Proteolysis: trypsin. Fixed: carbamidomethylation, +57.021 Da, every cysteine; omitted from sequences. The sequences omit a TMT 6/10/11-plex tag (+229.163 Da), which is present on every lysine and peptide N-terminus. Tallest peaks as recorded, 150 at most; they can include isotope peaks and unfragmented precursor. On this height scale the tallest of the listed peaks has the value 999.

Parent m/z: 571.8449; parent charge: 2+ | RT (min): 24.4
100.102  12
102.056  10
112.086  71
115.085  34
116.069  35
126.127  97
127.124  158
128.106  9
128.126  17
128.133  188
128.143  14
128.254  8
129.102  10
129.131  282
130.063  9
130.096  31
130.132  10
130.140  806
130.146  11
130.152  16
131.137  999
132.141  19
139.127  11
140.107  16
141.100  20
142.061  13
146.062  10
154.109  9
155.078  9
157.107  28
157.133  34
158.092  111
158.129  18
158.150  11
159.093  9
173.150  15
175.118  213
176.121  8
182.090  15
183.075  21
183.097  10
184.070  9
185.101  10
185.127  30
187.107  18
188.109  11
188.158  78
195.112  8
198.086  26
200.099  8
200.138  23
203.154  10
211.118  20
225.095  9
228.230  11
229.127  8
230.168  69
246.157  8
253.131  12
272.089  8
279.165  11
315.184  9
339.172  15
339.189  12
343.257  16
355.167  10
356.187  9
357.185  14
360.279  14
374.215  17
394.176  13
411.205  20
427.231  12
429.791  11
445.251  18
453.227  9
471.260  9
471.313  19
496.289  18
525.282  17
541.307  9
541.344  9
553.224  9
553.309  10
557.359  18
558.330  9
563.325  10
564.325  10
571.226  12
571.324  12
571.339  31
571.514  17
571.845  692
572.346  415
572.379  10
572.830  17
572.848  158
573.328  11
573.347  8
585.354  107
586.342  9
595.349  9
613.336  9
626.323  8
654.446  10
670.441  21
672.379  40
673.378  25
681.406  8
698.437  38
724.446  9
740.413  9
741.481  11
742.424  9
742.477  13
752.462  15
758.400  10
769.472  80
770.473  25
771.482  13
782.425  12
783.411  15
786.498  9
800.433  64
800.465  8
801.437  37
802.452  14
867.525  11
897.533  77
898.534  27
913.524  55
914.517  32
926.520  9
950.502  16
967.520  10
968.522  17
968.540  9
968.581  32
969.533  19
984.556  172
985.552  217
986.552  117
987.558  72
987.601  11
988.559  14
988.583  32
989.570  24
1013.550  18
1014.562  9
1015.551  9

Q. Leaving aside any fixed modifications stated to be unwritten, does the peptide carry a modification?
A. No reportable modification.

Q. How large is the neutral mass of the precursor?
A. Applying (m/z − 1.00728) × 2 yields 1141.675 Da.

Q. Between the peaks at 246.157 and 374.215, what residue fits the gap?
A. Spacing 128.058 -> glutamine (Q), residue mass 128.059.

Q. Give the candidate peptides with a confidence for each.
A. LQNLAQAR - high, 99%

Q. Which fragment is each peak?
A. [(131.14, "reporter"), (130.14, "reporter"), (571.85, "p^2"), (572.35, "p^2 13C"), (129.13, "reporter"), (175.12, "y1"), (128.13, "reporter"), (572.85, "p^2 13C2"), (127.12, "reporter"), (158.09, "y1-NH3"), (585.35, "b3"), (126.13, "reporter"), (769.47, "b5"), (897.53, "b6"), (112.09, "immonium R-NH3"), (230.17, "whole tag"), (800.43, "y7"), (672.38, "y6"), (698.44, "b4"), (801.44, "y7 13C"), (968.58, "b7"), (157.11, "y1-H2O"), (898.53, "b6 13C"), (770.47, "b5 13C"), (673.38, "y6 13C"), (670.44, "a4"), (471.31, "b2"), (132.14, "reporter 13C"), (557.36, "a3"), (445.25, "y4"), (128.13, "reporter"), (374.22, "y3"), (343.26, "b1"), (783.41, "y7-NH3"), (752.46, "b5-NH3"), (357.19, "y3-NH3"), (771.48, "b5 13C2"), (427.23, "int. QNLA"), (130.15, "reporter"), (741.48, "a5"), (563.33, "p-NH3^2"), (130.13, "reporter"), (558.33, "y5"), (159.09, "y1-NH3 13C"), (541.31, "y5-NH3"), (246.16, "y2"), (176.12, "y1 13C"), (573.35, "p^2 13C3"), (681.41, "b4-NH3"), (229.13, "y2-NH3")]

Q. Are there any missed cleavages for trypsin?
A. Count: 0.